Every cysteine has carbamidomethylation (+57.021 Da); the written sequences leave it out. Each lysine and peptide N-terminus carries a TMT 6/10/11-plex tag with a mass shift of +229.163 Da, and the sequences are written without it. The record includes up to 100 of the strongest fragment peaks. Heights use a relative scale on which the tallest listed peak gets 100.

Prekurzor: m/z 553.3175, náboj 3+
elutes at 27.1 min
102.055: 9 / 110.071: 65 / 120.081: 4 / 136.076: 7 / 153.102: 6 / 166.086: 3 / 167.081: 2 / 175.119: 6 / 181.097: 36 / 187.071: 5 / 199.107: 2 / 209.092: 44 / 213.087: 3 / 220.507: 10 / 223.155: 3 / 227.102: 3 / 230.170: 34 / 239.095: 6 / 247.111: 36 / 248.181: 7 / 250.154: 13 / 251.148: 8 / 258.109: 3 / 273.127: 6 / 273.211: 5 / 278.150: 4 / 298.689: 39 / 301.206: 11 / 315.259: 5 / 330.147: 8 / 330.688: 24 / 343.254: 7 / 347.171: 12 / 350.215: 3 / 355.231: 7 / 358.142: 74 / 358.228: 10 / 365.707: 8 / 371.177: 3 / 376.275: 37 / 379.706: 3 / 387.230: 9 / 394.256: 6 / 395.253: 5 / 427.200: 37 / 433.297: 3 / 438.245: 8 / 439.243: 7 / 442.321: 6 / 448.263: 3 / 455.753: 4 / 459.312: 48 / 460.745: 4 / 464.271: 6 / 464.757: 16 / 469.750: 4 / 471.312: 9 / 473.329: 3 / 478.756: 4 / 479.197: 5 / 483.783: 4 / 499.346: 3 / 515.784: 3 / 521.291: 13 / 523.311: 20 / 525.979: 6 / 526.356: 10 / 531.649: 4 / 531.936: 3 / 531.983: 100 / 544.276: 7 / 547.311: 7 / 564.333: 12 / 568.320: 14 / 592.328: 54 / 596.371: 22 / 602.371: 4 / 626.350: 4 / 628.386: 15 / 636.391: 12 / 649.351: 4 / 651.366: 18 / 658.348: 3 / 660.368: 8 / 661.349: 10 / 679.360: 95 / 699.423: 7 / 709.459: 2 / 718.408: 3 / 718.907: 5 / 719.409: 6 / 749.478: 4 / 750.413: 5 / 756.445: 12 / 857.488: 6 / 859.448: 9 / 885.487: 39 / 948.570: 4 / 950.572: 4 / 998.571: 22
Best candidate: IVGEAGELHM[Oxidation]K, 0.99
Modifications: oxidation on M10; Chemical formula: C67[13C]8H126N16[15N]2O21S; Theoretical neutral mass: 1656.9275 Da; Precursor mass error: +1.9 ppm; Explained intensity: 43%; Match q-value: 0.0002
Annotated peaks:
- 376.28: y1
- 523.31: y2
- 660.37: y3
- 330.69: y3²⁺
- 387.23: y4²⁺
- 515.78: y7²⁺
- 658.35: y10²⁺
- 343.25: b1
- 442.32: b2
- 499.35: b3
- 628.39: b4
- 699.42: b5
- 756.45: b6
- 885.49: b7
- 998.57: b8
- 568.32: b9²⁺
- 459.31: y2-CH4SO
- 596.37: y3-CH4SO
- 298.69: y3-CH4SO²⁺
- 709.46: y4-CH4SO
- 355.23: y4-CH4SO²⁺
- 483.78: y7-CH4SO²⁺
- 626.35: y10-CH4SO²⁺
- 315.26: a1
- 857.49: a7
- 531.98: precursor-CH4SO³⁺
- 547.31: precursor-H2O³⁺
- 258.11: int GEA
- 102.06: imm(E)
- 110.07: imm(H)
- 230.17: whole tag

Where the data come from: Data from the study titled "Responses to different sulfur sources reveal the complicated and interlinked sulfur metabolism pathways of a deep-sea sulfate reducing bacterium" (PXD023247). The biological source of the sample is Oceanidesulfovibrio marinus. Sample conditions: run type: fraction series; strain: CS1; material: cells. Proteins were proteolysed with trypsin. Spectra were acquired by HCD fragmentation; the instrument was Q Exactive Plus.